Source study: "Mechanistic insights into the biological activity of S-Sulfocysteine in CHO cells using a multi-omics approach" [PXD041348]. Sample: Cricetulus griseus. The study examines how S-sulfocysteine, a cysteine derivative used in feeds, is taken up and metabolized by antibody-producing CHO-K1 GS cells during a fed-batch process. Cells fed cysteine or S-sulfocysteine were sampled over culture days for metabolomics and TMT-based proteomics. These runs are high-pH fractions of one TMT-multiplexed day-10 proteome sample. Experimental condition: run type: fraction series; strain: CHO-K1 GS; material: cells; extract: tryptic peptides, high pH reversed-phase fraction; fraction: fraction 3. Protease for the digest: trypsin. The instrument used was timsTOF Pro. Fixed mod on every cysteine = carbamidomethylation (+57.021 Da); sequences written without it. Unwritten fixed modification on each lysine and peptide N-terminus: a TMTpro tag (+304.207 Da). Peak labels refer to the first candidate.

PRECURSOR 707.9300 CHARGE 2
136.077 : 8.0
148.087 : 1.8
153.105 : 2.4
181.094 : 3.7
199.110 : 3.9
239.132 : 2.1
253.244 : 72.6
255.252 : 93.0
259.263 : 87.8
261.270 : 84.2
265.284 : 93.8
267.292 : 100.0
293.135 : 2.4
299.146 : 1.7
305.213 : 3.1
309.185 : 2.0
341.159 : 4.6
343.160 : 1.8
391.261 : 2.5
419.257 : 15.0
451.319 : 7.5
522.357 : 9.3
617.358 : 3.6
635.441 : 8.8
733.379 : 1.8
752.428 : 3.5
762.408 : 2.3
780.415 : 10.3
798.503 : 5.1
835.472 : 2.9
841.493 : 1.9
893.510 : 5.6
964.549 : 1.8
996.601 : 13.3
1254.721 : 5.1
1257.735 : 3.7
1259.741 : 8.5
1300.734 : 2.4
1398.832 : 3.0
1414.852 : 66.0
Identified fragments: 451.319 is y1 | 522.357 is y2 | 635.441 is y3 | 798.503 is y4 | 996.601 is y6 | 419.257 is b1 | 617.358 is b3 | 780.415 is b4 | 893.510 is b5 | 964.549 is b6 | 762.408 is b4-H2O | 391.261 is a1 | 752.428 is a4 | 1414.852 is precursor | 136.077 is Imm-Y | 305.213 is whole tag
Top candidate: NPTYLAK (0.75); or another sequence or form (0.25)
Precursor neutral mass: 1413.845 Da